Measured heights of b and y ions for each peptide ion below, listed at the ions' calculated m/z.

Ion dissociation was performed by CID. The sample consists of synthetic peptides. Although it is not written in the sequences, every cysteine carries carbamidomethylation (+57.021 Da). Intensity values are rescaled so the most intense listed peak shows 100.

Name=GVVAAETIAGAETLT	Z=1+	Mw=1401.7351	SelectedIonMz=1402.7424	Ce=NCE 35
m/z	Rel. Int.	Annotation
463.24	1	y4
527.28	1	b6
534.28	1	y5
591.30	1	y6
628.33	2	b7
662.34	1	y7
741.41	5	b8
775.42	1	y8
812.45	6	b9
869.47	5	b10
876.47	1	y9
940.51	15	b11
1005.51	1	y10
1069.55	18	b12
1076.55	1	y11
1147.58	1	y12
1170.60	19	b13
1246.65	1	y13
1283.68	100	b14
1345.72	1	y14

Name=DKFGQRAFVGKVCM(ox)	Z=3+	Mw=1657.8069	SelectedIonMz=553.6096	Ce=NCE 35
m/z	Rel. Int.	Annotation
166.05	2	y1
196.10	1	b3^2
224.61	1	b4^2
244.13	15	b2
277.13	1	y4^2
288.64	1	b5^2
305.64	1	y5^2
326.08	9	y2
355.17	5	y6^2
366.69	2	b6^2
391.20	16	b3
402.21	4	b7^2
425.15	4	y3
428.71	1	y7^2
448.22	2	b4
475.75	6	b8^2
525.28	9	b9^2
542.28	27	y9^2
553.25	1	y4
553.79	1	b10^2
576.28	2	b5
606.30	10	y10^2
610.27	29	y5
617.84	5	b11^2
634.82	100	y11^2
667.37	13	b12^2
732.38	3	b6
747.39	17	b13^2
772.40	2	y13^2
803.42	2	b7
856.41	6	y7
927.44	3	y8
950.48	1	b8
1049.55	1	b9
1083.54	1	y9
1106.57	1	b10
1211.60	1	y10
1234.67	1	b11
1268.62	1	y11
1333.74	1	b12

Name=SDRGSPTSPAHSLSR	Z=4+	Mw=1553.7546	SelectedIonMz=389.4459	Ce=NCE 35
m/z	Rel. Int.	Annotation
175.12	1	y1
180.09	1	b3^2
188.12	1	y3^2
200.45	1	y5^3
203.07	1	b2
208.60	1	b4^2
224.13	1	y6^3
231.64	1	y4^2
252.11	3	b5^2
256.48	2	y7^3
262.15	1	y2
285.49	1	y8^3
300.17	3	y5^2
300.64	3	b6^2
319.17	1	y9^3
335.69	1	y6^2
351.52	16	y10^3
359.17	6	b3
365.17	1	b11^3
375.24	4	y3
380.53	100	y11^3
384.21	2	y7^2
394.18	1	b12^3
394.68	1	b8^2
399.54	1	y12^3
416.19	1	b4
427.73	6	y8^2
431.88	1	b13^3
443.21	1	b9^2
451.57	1	y13^3
462.27	4	y4
478.25	3	y9^2
478.73	3	b10^2
489.91	1	y14^3
503.22	6	b5
526.78	3	y10^2
547.25	1	b11^2
570.29	1	y11^2
599.33	1	y5
600.27	1	b6
647.31	1	b13^2
670.36	1	y6
701.32	1	b7
767.42	1	y7
788.35	1	b8
854.45	1	y8

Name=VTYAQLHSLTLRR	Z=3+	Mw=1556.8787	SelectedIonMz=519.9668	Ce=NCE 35
m/z	Rel. Int.	Annotation
166.11	1	y2^2
175.12	1	y1
201.12	6	b2
222.66	1	y3^2
273.18	1	y4^2
329.72	1	y5^2
331.22	1	y2
364.19	1	b3
373.24	2	y6^2
407.22	1	b7^2
435.22	2	b4
441.77	3	y7^2
444.30	1	y3
498.31	4	y8^2
507.27	1	b9^2
545.35	1	y4
562.34	10	y9^2
563.28	7	b5
597.86	23	y10^2
614.34	1	b11^2
658.44	1	y5
676.37	1	b6
679.39	100	y11^2
692.39	1	b12^2
729.91	24	y12^2
745.47	1	y6
813.43	1	b7
882.53	1	y7
900.46	1	b8
995.61	1	y8
1013.54	1	b9
1114.59	1	b10

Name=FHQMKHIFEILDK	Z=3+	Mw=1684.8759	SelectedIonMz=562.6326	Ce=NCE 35
m/z	Rel. Int.	Annotation
188.12	1	y3^2
207.10	2	b3^2
262.14	15	y2
285.13	87	b2
309.18	1	y5^2
336.67	1	b5^2
375.22	11	y3
405.20	12	b6^2
413.19	24	b3
439.26	13	y7^2
461.74	59	b7^2
488.31	25	y4
507.78	100	y8^2
535.27	43	b8^2
544.23	81	b4
571.83	3	y9^2
599.79	24	b9^2
617.35	23	y5
637.35	23	y10^2
656.34	33	b10^2
672.33	22	b5
701.38	73	y11^2
712.88	31	b11^2
764.42	94	y6
769.91	13	y12^2
770.39	70	b12^2
809.39	3	b6
877.50	40	y7
922.47	4	b7
1014.56	13	y8
1069.54	1	b8
1142.66	2	y9
1198.58	1	b9

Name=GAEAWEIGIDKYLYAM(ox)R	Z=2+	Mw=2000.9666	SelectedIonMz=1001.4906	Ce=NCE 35
m/z	Rel. Int.	Annotation
322.15	1	y2
329.15	9	b4
393.19	7	y3
515.22	10	b5
538.27	2	y8^2
556.25	13	y4
594.81	1	y9^2
623.32	3	y10^2
644.27	21	b6
667.32	1	b12^2
669.34	15	y5
679.86	9	y11^2
723.87	1	b13^2
744.38	11	y12^2
757.35	25	b7
805.40	8	b14^2
814.37	15	b8
832.40	23	y6
837.42	28	y13^2
872.94	43	y14^2
914.43	1	b16^2
927.46	18	b9
937.46	13	y15^2
960.50	70	y7
1042.48	8	b10
1075.52	42	y8
1170.58	4	b11
1188.61	17	y9
1245.63	100	y10
1333.64	12	b12
1358.71	45	y11
1446.73	13	b13
1487.76	20	y12
1609.79	12	b14
1673.84	4	y13
1680.83	3	b15
1744.87	1	y14
1827.86	2	b16
1873.92	1	y15

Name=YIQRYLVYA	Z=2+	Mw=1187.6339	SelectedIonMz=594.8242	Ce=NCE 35
m/z	Rel. Int.	Annotation
253.12	55	y2
277.15	3	b2
352.19	12	y3
362.69	1	b5^2
405.21	2	b3
419.23	1	b6^2
456.75	1	y7^2
465.27	1	y4
468.77	16	b7^2
550.30	72	b8^2
561.31	2	b4
628.33	1	y5
724.38	2	b5
784.44	2	y6
837.46	26	b6
912.49	7	y7
936.53	100	b7
1025.58	1	y8
1099.59	1	b8

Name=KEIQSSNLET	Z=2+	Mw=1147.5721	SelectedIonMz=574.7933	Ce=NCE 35
m/z	Rel. Int.	Annotation
249.11	5	y2
258.14	2	b2
337.18	1	b6^2
362.19	2	y3
371.23	11	b3
394.20	1	b7^2
450.74	11	b8^2
476.24	2	y4
499.29	20	b4
515.26	100	b9^2
563.27	4	y5
586.32	4	b5
650.30	12	y6
673.35	5	b6
778.36	6	y7
787.39	7	b7
891.44	2	y8
900.48	30	b8
1020.48	1	y9
1029.52	14	b9

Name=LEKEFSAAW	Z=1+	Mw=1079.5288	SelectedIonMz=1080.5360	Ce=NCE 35
m/z	Rel. Int.	Annotation
347.17	1	y3
371.23	2	b3
434.20	1	y4
500.27	7	b4
581.27	2	y5
647.34	14	b5
710.31	2	y6
734.37	11	b6
805.41	41	b7
838.41	17	y7
876.45	100	b8
967.45	1	y8

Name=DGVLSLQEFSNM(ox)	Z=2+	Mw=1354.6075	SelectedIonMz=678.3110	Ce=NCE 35
m/z	Rel. Int.	Annotation
272.12	34	b3
280.10	15	y2
367.13	50	y3
385.21	30	b4
472.24	17	b5
514.20	65	y4
585.32	39	b6
643.24	76	y5
713.38	54	b7
771.30	57	y6
842.43	60	b8
884.38	47	y7
971.41	100	y8
989.49	71	b9
1076.53	29	b10
1084.50	17	y9
1183.57	1	y10
1190.57	16	b11
1240.59	1	y11